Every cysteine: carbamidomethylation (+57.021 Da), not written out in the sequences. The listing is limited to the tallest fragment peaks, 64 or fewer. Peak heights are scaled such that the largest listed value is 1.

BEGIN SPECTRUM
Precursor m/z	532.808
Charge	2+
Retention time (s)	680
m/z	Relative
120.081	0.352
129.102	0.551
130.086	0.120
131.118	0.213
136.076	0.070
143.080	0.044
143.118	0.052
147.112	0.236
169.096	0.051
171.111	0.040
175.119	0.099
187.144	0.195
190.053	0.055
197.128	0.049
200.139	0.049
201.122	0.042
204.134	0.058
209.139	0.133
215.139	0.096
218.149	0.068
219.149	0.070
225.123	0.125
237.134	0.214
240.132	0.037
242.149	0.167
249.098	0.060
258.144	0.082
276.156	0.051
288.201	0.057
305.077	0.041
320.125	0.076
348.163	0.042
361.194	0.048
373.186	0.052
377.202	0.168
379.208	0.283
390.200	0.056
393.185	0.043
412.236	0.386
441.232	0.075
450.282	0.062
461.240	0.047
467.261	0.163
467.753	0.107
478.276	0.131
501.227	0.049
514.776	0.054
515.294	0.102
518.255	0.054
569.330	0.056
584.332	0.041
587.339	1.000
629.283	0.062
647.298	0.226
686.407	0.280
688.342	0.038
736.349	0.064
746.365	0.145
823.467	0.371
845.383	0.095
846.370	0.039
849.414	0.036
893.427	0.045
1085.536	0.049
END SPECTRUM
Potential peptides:
* LQHVPITEK (confidence 0.99)
Chemical formula: C48H81N13O14
Monoisotopic mass: 1063.6026 Da
Intensity explained: 63%
Bonds covered: 6 of 8
Protein: Thymosin beta-4 (tmsb4, A0A2B4SEM4)
Residues: 215-223
Neutral mass: 1063.601 Da
Interpreted peaks:
* 147.112 = y1
* 276.156 = y2
* 377.202 = y3
* 587.339 = y5
* 686.407 = y6
* 823.467 = y7
* 412.236 = y7²⁺
* 242.149 = b2
* 379.208 = b3
* 478.276 = b4
* 129.102 = y1-H2O
* 130.086 = y1-NH3
* 258.144 = y2-H2O
* 237.134 = y4-NH3²⁺
* 569.330 = y5-H2O
* 467.261 = y8-H2O²⁺
* 467.753 = y8-NH3²⁺
* 225.123 = b2-NH3
* 361.194 = b3-H2O
* 450.282 = a4
* 187.144 = int(IT-CO)
* 197.128 = int(VP)
* 215.139 = int(IT)
* 441.232 = int(PITE)

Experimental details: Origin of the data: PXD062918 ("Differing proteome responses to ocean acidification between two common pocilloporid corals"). The sample under study is from Stylophora pistillata. Experimental condition: material: whole body tissue; treatment: seawater pCO2 ~940 ppm; time: 62 days; medium: seawater at 28 C; method: Q Exactive HF, label-free. Proteolysis: trypsin. Method used for fragmentation: HCD.